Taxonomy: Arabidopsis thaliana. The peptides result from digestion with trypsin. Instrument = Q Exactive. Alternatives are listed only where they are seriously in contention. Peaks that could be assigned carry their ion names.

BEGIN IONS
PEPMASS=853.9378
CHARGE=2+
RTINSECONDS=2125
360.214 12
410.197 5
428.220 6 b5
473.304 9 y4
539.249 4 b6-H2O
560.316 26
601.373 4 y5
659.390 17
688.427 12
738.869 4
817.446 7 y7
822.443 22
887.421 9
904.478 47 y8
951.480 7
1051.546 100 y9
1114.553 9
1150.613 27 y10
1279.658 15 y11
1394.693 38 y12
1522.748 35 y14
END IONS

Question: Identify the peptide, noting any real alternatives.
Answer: {"ALGADEVFSESQLNVK": 0.99}